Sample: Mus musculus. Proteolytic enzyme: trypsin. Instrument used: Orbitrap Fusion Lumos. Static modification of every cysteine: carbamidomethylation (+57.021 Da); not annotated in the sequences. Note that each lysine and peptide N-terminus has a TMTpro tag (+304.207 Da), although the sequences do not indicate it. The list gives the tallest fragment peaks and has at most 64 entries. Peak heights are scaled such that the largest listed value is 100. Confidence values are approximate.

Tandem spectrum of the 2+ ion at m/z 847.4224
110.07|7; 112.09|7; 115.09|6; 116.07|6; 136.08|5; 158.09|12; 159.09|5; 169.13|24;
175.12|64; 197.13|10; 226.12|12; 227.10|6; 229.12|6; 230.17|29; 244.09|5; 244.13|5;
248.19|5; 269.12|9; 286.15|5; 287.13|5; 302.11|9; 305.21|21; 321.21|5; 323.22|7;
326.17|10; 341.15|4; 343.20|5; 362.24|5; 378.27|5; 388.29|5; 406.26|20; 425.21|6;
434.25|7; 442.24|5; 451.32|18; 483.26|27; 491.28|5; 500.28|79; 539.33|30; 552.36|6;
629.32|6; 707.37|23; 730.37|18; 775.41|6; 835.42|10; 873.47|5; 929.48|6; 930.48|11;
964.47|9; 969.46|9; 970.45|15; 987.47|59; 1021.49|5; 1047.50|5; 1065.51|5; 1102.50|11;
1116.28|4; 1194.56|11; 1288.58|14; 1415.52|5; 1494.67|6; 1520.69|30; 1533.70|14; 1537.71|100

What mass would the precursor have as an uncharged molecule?
1692.830 Da; that is (m/z − 1.00728) times 2.

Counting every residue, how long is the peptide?
Its length is 11 residues.

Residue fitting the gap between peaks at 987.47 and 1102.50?
Between the peaks lies a gap of 115.03, matching aspartate (D), for which the residue mass is 115.03.

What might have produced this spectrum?
  TWDQETEPVER, probability 0.99

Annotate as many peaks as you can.
Imm-R-NH3 at 112.09, y1-NH3+ at 158.09, Imm-W at 159.09, int. PV-CO at 169.13, y1+ at 175.12, int. PV at 197.13, int. EP at 227.10, int. VE at 229.12, int. DQ at 244.09, y2-H2O+ at 286.15, y2-NH3+ at 287.13, int. WD at 302.11, intact tag at 305.21, int. EPV at 326.17, a1+ at 378.27, b1+ at 406.26, y4-NH3+ at 483.26, y4+ at 500.28, y5+ at 629.32, b3+ at 707.37, y6+ at 730.37, b4+ at 835.42, b5+ at 964.47, y8-H2O+ at 969.46, y8-NH3+ at 970.45, y8+ at 987.47, b6-H2O+ at 1047.50, b6+ at 1065.51, y9+ at 1102.50, b7+ at 1194.56, y10+ at 1288.58